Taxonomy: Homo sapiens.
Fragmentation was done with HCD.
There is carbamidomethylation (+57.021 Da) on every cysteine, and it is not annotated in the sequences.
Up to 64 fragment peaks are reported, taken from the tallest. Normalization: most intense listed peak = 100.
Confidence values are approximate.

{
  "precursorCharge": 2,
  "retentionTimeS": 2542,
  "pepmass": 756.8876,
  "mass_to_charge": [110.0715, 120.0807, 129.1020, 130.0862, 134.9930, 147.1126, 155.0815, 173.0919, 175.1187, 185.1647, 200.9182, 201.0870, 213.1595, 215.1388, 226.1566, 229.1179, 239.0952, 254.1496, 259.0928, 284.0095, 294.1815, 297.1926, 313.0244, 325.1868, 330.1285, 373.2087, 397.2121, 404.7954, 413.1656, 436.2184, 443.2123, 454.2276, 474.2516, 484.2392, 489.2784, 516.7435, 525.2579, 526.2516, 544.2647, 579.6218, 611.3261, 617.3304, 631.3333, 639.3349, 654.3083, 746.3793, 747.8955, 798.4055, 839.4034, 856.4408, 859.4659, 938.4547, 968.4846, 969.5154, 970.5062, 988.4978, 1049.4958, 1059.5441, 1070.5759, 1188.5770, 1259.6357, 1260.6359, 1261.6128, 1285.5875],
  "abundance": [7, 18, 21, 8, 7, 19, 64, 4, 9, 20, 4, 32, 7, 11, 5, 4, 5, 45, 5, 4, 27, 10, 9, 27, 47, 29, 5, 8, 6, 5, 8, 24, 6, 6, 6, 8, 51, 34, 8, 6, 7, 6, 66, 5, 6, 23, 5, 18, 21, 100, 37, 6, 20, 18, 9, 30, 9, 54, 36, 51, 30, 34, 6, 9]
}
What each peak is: 175.1187 (y1) | 489.2784 (y4) | 617.3304 (y5) | 746.3793 (y6) | 859.4659 (y7) | 988.4978 (y8) | 1059.5441 (y9) | 1188.5770 (y10) | 1259.6357 (y11) | 155.0815 (b2) | 254.1496 (b3) | 325.1868 (b4) | 454.2276 (b5) | 525.2579 (b6) | 654.3083 (b7) | 970.5062 (y8-H2O) | 436.2184 (b5-H2O) | 226.1566 (a3) | 297.1926 (a4) | 330.1285 (EAE internal) | 443.2123 (EAEL internal) | 1260.6359 (y11 M+1)
Proposed peptides: {"PGVAEAELEQNLSR": "near certain, 99%"}
PTMs: none | Calculated mass: 1511.7580 Da